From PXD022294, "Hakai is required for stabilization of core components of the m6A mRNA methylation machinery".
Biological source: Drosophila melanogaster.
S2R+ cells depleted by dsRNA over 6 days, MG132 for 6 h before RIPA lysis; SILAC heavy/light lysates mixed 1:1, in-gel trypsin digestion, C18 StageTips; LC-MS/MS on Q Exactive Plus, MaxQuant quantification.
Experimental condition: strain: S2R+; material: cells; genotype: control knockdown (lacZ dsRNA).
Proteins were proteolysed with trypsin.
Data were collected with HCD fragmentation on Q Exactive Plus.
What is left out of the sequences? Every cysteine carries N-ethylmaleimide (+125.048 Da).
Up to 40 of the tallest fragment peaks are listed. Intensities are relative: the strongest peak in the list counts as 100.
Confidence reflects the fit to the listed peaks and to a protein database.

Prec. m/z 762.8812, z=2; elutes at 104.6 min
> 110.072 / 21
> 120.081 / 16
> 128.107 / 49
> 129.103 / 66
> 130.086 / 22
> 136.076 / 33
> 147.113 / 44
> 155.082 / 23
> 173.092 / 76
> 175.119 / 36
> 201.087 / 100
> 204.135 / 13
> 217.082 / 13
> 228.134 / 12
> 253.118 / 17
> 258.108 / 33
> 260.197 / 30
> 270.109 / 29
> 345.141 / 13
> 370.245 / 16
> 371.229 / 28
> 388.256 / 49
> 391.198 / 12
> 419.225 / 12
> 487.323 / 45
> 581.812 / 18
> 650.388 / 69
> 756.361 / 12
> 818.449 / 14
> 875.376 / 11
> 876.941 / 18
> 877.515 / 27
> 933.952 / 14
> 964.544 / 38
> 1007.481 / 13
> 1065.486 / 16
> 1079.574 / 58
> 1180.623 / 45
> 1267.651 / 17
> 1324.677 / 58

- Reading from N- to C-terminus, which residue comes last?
  Lysine, i.e. K.

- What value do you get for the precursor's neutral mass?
  1523.748 Da, from (m/z − 1.00728) × 2.

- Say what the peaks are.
  y1 +K 147.113, y2 +L 260.197, y3 +Q 388.256, y4 +V 487.323, y5 +Y 650.388, y7 +NI 877.515, y8 +S 964.544, y9 +D 1079.574, y10 +T 1180.623, y11 +S 1267.651, y12 +G 1324.677, b2 +AE 201.087, b3 +G 258.108, b4 +S 345.141, b9 875.376, y1-H2O 129.103, y1-NH3 130.086, y3-H2O 370.245, y3-NH3 371.229, y10-H2O^2 581.812, a2 173.092, internal-TD 217.082, internal-NI 228.134, internal-NIY 391.198, Imm-Y 136.076

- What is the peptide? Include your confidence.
  AEGSTDSNIYVQLK
ID confidence: confident, 99%

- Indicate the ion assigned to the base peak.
  The ion observed at m/z 201.087 is b2. It represents the first 2 residues (AE), charge 1+.

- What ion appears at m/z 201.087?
  m/z: 201.087 | Ion: b2 | Description: the first 2 residues (AE), charge 1+